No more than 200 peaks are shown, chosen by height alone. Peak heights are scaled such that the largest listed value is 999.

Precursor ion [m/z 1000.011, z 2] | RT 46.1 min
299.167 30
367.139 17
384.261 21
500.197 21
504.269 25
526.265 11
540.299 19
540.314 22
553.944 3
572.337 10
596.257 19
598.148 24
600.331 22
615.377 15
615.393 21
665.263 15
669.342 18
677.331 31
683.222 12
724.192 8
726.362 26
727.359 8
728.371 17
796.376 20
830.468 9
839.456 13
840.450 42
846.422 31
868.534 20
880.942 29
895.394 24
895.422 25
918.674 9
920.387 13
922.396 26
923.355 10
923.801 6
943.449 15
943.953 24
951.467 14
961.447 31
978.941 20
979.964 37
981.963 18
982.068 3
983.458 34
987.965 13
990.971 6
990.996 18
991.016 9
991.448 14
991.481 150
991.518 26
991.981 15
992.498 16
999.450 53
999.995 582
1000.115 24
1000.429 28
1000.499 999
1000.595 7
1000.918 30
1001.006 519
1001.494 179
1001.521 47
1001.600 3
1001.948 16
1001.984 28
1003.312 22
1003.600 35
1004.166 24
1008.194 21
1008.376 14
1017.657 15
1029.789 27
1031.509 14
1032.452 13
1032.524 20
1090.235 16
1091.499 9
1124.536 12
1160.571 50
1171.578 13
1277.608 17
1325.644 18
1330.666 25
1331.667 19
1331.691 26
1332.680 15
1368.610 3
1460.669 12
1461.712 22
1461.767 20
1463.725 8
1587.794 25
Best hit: LQGLQEGLESDDVQVQIK - 90%
PTMs: none; Formula: C85H143N23O32; Share of listed intensity explained: 8%; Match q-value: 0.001; Observed mass: 1998.007 Da; Order not shown by the fragments: L1-G3, S10-V13, Q14-K18
Fragment annotation:
299.167  b3
540.314  b5
615.377  y5
669.342  b6
726.362  b7
727.359  b7 iso1
839.456  b8
951.467  b9-NH3
991.016  precursor-H2O++
991.518  precursor-NH3++
1031.509  y9
1160.571  y10
1330.666  y12
1331.667  y12 iso1
1332.680  y12 iso2
1587.794  y14

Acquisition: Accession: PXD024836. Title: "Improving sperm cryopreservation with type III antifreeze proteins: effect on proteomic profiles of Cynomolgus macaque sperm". Experimental condition: organism: Macaca fascicularis; material: sperm. Protein digestion was performed with trypsin. Mass spectrometer used: timsTOF Pro.